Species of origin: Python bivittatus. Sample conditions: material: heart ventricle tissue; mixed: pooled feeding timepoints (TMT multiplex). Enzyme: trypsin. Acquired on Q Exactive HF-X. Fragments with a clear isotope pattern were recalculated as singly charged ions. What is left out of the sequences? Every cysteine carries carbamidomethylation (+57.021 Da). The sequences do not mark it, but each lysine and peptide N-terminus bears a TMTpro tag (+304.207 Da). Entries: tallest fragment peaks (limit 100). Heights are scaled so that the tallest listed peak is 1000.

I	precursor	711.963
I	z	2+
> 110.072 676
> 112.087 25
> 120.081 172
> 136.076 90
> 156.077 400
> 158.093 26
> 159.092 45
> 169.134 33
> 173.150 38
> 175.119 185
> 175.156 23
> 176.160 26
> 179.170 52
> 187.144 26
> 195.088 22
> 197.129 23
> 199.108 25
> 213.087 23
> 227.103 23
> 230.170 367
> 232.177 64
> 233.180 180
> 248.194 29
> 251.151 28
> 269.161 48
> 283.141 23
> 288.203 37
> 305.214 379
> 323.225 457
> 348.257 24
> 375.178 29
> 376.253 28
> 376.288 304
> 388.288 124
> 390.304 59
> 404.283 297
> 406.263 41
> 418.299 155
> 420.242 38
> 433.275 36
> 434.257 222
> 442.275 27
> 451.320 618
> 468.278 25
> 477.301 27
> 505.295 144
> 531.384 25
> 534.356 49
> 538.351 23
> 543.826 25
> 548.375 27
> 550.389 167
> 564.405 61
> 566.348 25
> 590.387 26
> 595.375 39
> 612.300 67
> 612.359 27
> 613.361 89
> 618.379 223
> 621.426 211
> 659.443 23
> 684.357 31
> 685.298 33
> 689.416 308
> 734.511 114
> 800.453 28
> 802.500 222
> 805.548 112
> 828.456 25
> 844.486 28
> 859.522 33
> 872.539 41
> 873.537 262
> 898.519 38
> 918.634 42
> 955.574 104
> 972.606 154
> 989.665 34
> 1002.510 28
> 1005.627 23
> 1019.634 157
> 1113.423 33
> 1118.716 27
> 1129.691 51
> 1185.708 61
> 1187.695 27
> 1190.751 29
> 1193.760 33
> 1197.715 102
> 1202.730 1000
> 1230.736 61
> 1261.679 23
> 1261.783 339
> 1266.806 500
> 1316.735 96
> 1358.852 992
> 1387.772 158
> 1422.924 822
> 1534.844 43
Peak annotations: 451.32 [y1 +K], 550.39 [y2 +V], 621.43 [y3 +A], 734.51 [y4 +L], 805.55 [y5 +A], 918.63 [y6 +L], 989.67 [y7 +A], 434.26 [b1 +E], 505.30 [b2 +A], 618.38 [b3 +L], 689.42 [b4 +A], 802.50 [b5 +L], 873.54 [b6 +A], 972.61 [b7 +V], 406.26 [a1], 477.30 [a2], 590.39 [a3], 1422.92 [precursor], 305.21 [whole tag]
Plausible peptides:
  EALALAVK - near certain, 99%
Chemical formula: C53[13C]14H117N11[15N]4O17 | Monoisotopic mass: 1421.9103 Da | Cleavages seen: 7 of 7 | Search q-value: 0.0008 | Organism: Python bivittatus | Precursor neutral mass: 1421.911 Da | Order taken from the database: none